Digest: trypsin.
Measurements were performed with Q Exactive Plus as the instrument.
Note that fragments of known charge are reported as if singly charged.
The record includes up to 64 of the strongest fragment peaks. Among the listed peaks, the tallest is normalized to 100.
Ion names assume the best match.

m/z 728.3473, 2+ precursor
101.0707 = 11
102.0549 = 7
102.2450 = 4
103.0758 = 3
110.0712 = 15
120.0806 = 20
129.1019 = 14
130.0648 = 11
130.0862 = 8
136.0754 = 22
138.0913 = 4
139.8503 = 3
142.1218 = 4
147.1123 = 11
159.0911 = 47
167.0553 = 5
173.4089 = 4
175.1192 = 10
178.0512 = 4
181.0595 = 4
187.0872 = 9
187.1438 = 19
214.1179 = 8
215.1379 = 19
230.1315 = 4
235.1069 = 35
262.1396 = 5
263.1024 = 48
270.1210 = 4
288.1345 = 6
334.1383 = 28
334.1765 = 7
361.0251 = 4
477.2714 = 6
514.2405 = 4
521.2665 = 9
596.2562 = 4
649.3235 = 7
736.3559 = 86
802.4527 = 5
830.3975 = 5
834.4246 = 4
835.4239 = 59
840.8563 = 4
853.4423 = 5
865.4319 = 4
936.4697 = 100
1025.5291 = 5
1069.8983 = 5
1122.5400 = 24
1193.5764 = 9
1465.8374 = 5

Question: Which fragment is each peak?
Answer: {"y1": 175.1192, "y5": 521.2665, "y6": 649.3235, "y7": 736.3559, "y8": 835.4239, "y9": 936.4697, "y10": 1122.5400, "y11": 1193.5764, "b2": 263.1024, "b3": 334.1383, "a2": 235.1069, "int WT-H2O": 270.1210, "int WT": 288.1345, "immonium Q": 101.0707, "immonium F": 120.0806, "immonium W": 159.0911}

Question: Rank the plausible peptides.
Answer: DFAWTVSQSTSAR
Match confidence: confident, 99%

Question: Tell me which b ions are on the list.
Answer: b2 and b3.

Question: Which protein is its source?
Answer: Uncharacterized protein (BKM63_02315, A0A1J7BWP2), residues 240 to 252; the same sequence is also encoded elsewhere (other genes: 1).

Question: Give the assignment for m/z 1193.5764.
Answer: The ion observed at m/z 1193.5764 is y11. It represents the last 11 residues (AWTVSQSTSAR), charge 1+.

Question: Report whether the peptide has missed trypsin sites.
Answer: Count: 0.